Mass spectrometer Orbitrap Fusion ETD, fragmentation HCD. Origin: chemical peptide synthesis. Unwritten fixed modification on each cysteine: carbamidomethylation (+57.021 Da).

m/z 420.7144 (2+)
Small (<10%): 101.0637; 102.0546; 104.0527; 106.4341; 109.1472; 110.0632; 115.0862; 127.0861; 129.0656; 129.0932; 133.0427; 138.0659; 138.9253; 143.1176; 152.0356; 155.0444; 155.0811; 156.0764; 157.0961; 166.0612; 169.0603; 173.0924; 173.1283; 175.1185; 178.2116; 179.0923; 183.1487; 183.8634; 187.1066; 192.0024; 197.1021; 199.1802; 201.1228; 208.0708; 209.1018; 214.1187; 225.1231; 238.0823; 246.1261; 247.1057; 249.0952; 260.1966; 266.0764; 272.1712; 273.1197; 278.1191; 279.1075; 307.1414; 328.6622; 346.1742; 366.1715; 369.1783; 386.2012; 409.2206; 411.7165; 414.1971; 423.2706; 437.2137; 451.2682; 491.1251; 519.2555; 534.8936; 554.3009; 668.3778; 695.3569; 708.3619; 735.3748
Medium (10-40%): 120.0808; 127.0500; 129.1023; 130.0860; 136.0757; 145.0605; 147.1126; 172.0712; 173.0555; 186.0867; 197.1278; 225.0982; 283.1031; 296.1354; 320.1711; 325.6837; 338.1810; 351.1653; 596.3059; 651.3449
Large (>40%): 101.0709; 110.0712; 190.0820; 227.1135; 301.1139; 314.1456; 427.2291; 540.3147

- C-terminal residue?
  Alanine (A).

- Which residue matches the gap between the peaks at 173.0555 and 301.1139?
  The gap is 128.0584, which matches glutamine (Q), residue mass 128.0586.

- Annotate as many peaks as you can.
  101.0709 = imm Q; 110.0712 = imm H; 145.0605 = a2; 155.0444 = b2-H2O; 173.0555 = b2; 173.1283 = internal-IS-CO; 186.0867 = internal-GQ; 197.1021 = internal-SH-CO; 201.1228 = internal-IS; 209.1018 = y2-H2O; 214.1187 = y4²⁺; 225.0982 = internal-SH; 227.1135 = y2; 273.1197 = a3; 283.1031 = b3-H2O; 296.1354 = y3-H2O; 301.1139 = b3; 314.1456 = y3; 320.1711 = internal-ISH-H2O; 325.6837 = y6-H2O²⁺; 338.1810 = internal-ISH; 386.2012 = a4; 409.2206 = y4-H2O; 414.1971 = b4; 427.2291 = y4; 451.2682 = internal-IISH; 540.3147 = y5; 596.3059 = b6-H2O; 651.3449 = y6-NH3; 668.3778 = y6; 708.3619 = y7-NH3

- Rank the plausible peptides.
  DGQIISHA, 99%

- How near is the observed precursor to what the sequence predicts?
  The error is +0.6 ppm, given a calculated m/z of 420.7141.

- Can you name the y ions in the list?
  y2, y3, y4, y5 and y6.